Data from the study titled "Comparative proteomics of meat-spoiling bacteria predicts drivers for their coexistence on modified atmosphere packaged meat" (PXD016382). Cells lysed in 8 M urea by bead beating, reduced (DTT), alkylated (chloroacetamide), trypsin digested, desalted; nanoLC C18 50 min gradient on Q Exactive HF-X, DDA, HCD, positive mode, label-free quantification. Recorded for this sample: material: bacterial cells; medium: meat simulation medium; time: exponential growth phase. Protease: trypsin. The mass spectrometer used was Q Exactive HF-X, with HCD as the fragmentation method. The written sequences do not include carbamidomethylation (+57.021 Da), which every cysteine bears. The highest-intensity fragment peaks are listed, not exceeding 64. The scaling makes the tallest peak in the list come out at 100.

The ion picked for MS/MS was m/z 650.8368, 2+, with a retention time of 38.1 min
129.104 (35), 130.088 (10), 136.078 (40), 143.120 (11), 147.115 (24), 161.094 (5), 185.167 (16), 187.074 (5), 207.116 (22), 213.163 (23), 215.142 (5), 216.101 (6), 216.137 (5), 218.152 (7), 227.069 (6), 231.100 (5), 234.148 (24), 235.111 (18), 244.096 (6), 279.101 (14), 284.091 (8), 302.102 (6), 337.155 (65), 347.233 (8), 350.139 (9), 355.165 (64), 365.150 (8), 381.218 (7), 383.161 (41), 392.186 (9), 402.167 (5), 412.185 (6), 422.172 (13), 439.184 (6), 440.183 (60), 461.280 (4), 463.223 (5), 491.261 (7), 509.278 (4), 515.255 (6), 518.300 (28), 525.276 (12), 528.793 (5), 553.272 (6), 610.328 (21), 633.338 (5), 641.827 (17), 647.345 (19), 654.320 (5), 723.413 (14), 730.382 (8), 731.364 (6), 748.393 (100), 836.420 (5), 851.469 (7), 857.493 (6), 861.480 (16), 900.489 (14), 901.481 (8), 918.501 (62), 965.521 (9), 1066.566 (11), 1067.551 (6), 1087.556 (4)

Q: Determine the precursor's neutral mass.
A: By the relation M = (m/z − 1.00728) × 2, M is 1299.659 Da.

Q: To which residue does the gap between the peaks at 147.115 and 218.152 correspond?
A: gap=71.037; residue=alanine (A); residue mass=71.037

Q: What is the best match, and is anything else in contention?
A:
1) YATNQITQYAK [0.99]

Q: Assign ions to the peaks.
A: y1-H2O at 129.10 | y1-NH3 at 130.09 | immonium Y at 136.08 | y1 at 147.12 | a2 at 207.12 | y2 at 218.15 | b2 at 235.11 | y3 at 381.22 | y4 at 509.28 | y9-NH3^2+ at 525.28 | y5 at 610.33 | parent-H2O^2+ at 641.83 | y6 at 723.41 | y7 at 851.47 | y8 at 965.52 | y9 at 1066.57